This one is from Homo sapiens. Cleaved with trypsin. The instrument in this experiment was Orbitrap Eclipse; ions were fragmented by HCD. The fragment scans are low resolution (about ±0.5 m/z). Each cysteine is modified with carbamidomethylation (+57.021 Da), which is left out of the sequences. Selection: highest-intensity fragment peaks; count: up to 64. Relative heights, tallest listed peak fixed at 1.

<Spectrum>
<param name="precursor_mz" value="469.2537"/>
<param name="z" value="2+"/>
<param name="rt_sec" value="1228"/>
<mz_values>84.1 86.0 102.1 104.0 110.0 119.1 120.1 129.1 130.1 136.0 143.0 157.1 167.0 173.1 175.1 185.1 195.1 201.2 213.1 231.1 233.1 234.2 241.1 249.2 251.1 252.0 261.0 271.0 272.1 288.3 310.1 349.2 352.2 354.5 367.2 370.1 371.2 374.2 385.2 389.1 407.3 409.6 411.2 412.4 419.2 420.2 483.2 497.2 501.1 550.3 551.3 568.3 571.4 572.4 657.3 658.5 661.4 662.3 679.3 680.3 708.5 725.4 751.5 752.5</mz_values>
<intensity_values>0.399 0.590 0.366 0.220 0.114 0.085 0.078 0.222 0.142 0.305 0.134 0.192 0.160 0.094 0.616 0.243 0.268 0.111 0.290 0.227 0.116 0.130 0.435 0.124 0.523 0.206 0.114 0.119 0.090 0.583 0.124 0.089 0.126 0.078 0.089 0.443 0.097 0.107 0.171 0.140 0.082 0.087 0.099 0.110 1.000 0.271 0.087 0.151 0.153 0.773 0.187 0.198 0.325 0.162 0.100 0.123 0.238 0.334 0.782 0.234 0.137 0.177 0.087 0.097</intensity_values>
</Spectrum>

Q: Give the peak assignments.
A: y1 = 175.1, y2 = 288.3, y3 = 385.2, y4 = 571.4, y5 = 708.5, y5++ = 354.5, b3 = 367.2, y1-H2O = 157.1, b2-NH3 = 213.1, b3-H2O = 349.2, imm L/I = 86.0, imm H = 110.0, y4 13C = 572.4

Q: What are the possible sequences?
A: TQHWPIR (firm, 98%)

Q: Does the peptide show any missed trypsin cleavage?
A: None were missed.

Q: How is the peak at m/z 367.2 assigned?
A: m/z 367.2 is assigned as b3, that is, the first 3 residues (TQH), charge 1+.

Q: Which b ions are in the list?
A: b3.